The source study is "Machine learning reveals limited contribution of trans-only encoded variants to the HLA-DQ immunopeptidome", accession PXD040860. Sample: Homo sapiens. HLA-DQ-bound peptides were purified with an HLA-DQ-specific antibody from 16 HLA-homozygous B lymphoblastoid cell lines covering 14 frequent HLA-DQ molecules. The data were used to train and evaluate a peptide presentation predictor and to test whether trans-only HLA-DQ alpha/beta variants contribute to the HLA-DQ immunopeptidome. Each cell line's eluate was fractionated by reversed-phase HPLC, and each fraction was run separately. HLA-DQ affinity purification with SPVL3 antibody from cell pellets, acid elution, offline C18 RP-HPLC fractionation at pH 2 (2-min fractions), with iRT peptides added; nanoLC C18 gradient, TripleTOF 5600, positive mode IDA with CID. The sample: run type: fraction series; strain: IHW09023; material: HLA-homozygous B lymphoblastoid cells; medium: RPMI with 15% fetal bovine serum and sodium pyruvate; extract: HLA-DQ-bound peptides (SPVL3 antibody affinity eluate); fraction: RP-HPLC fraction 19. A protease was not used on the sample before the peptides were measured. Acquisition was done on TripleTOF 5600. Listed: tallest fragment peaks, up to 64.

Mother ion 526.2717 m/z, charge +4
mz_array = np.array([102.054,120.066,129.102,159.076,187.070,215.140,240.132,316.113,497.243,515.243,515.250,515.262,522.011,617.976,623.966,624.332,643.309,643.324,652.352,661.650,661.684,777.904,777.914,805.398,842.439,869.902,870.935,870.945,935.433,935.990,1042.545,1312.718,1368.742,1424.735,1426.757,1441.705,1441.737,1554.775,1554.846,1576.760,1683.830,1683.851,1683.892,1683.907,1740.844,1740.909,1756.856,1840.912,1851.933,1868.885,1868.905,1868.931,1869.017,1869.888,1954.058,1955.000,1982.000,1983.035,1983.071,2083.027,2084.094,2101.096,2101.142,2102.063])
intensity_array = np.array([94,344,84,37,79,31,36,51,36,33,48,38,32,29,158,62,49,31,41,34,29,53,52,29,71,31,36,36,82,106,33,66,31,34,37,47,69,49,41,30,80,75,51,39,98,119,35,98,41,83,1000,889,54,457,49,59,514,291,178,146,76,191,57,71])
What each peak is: 120.066 y1 +T; 187.070 b2 +DA; 316.113 b3 +E; 515.243 b5 +KA; 643.309 b6 +Q; 1312.718 b12; 1441.737 b13 +E; 1554.846 b14 +L; 777.914 b14^2; 1683.851 b15 +E; 842.439 b15^2; 1740.844 b16 +G; 870.945 b16^2; 1869.888 b17 +E; 935.433 b17^2; 623.966 b17^3; 1983.035 b18 +I; 661.684 b18^3; 102.054 y1-H2O; 215.140 y2-H2O; 643.324 y6-H2O; 497.243 b5-H2O; 1424.735 b13-NH3; 1851.933 b17-H2O; 159.076 a2; 1955.000 a18; 522.011 parent-NH3^4; 2102.063 parent
Candidate sequences: {"DAEKAQGQKKVEELEGEIT": "99%"}
Calculated monoisotopic mass: 2101.0539 Da
Matched intensity: 36%
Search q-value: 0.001
From protein: Bone marrow stromal antigen 2 (BST2, Q10589)
Taxon: Homo sapiens
Neutral mass: 2101.058 Da